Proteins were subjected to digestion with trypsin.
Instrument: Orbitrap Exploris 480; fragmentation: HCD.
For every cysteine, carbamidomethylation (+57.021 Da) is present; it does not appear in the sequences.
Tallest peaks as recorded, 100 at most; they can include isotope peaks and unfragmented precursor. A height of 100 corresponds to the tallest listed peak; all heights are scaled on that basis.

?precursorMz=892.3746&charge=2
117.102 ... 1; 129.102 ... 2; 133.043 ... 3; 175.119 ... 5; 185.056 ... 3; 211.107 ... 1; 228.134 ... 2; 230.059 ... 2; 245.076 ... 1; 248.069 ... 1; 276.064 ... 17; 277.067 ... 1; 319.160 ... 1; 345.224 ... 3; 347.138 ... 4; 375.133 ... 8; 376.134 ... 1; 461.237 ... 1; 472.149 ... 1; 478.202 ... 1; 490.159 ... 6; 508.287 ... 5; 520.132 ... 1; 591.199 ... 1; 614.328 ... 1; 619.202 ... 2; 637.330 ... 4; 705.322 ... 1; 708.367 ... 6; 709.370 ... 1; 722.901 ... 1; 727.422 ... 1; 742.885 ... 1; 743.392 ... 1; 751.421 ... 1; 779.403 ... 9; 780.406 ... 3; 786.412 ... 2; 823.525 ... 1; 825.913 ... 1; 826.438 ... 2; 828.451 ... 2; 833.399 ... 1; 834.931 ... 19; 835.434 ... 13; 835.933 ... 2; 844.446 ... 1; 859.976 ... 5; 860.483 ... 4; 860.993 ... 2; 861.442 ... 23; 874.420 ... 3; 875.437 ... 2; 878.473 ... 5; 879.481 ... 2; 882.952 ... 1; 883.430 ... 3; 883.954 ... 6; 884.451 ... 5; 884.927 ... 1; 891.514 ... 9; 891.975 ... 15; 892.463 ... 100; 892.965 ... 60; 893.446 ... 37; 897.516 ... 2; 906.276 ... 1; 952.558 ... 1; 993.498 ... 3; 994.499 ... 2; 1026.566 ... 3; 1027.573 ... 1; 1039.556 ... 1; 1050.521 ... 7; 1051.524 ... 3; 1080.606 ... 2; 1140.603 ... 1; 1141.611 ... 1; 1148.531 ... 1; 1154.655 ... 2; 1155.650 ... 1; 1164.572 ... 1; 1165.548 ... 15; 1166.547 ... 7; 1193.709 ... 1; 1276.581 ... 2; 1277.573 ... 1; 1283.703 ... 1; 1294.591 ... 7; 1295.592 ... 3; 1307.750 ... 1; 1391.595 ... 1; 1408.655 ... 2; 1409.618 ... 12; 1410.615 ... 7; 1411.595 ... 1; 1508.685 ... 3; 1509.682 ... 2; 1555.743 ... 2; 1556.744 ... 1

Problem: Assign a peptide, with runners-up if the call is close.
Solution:
#1 CDVDEN[+0.9840]GDVAAEYGIR: almost certain

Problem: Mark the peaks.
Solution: 133.043 [a1], 175.119 [y1], 245.076 [internal-DE], 248.069 [a2], 276.064 [b2], 277.067 [b2 M+1], 345.224 [y3], 347.138 [a3], 375.133 [b3], 376.134 [b3 M+1], 472.149 [b4-H2O], 490.159 [b4], 508.287 [y4], 619.202 [b5], 637.330 [y5], 708.367 [y6], 709.370 [y6 M+1], 779.403 [y7], 780.406 [y7 M+1], 861.442 [y8-NH3], 878.473 [y8], 879.481 [y8 M+1], 906.276 [b8], 993.498 [y9], 994.499 [y9 M+1], 1050.521 [y10], 1051.524 [y10 M+1], 1165.548 [y11], 1166.547 [y11 M+1], 1276.581 [y12-H2O], 1294.591 [y12], 1295.592 [y12 M+1], 1391.595 [y13-H2O], 1409.618 [y13], 1410.615 [y13 M+1], 1508.685 [y14], 1509.682 [y14 M+1]

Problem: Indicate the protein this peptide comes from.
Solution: Thioredoxin (HMPREF2531_01256, A0A139LQU8, Bacteroides intestinalis), residues 55 to 70 (not unique: other genes encoding it, 1).